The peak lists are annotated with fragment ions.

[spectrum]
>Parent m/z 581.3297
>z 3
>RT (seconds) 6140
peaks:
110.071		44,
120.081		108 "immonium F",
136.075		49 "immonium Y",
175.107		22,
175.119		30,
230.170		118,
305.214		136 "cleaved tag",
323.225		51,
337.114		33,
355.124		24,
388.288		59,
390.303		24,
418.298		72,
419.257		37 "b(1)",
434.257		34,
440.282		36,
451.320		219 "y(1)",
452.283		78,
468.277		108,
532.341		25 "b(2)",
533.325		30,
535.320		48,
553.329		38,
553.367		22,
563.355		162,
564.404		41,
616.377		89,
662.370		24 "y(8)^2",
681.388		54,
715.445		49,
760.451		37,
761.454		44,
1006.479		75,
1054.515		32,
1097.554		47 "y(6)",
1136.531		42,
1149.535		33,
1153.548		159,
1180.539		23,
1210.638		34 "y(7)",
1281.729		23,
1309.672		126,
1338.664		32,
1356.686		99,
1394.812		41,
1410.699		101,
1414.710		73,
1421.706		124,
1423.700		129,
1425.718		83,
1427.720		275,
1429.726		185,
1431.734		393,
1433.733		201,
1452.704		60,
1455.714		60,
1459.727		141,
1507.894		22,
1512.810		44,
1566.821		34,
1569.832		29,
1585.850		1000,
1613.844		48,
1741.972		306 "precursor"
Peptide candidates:
* [+304.2071]-NIIGYFEQK[+304.2071] + a sodium ion in place of a proton (+21.982 Da) (site open) - 0.30
* [+304.2071]-LNIDTRNC[+57.0215]K[+304.2071] - 0.25
Another sequence also explains some of the peaks.

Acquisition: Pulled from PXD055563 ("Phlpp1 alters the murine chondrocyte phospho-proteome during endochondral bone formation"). organism=Mus musculus. Recorded for this sample: material: chondrocytes; extract: total protein (unenriched); fraction: 03. The protease used was trypsin. Source instrument: Orbitrap Fusion Lumos.